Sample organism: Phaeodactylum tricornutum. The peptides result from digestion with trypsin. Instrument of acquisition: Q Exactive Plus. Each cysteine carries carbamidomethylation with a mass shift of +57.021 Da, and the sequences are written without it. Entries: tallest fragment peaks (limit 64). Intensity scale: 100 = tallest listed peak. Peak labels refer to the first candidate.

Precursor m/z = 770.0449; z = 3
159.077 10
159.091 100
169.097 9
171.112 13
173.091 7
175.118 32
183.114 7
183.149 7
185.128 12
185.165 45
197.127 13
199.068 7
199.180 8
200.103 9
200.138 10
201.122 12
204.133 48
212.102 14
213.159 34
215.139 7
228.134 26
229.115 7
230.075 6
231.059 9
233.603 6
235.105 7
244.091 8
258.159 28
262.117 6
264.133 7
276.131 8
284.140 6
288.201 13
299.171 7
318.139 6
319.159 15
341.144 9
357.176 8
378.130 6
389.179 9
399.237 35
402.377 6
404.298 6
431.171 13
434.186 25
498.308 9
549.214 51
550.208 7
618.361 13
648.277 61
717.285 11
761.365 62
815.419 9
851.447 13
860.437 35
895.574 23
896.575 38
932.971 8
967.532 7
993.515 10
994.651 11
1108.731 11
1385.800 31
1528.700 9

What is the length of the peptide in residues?
20 amino acid residues.

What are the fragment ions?
204.133 y2+ +GK, 319.159 y3+ +D, 434.186 y4+ +D, 549.214 y5+ +D, 648.277 y6+ +V, 761.365 y7+ +L, 860.437 y8+ +V, 213.159 b2+ +LV, 399.237 b3+ +W, 498.308 b4+ +V, 185.165 a2+, 197.127 int(VP), 212.102 int(PN), 231.059 int(DD), 235.105 int(SF), 244.091 int(NE), 262.117 int(NF), 341.144 int(PNE), 717.285 int(PNENFD), 159.091 immonium W

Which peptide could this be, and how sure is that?
LVWVPNENFDSFVLVDDDGK
Confidence: confident

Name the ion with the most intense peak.
The ion at m/z 159.091 is immonium W, corresponding to the immonium ion of tryptophan.

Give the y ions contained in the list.
y2, y3, y4, y5, y6, y7 and y8.

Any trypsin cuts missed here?
None were missed.

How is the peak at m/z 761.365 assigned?
m/z 761.365 represents y7+, namely the last 7 residues (LVDDDGK), charge 1+.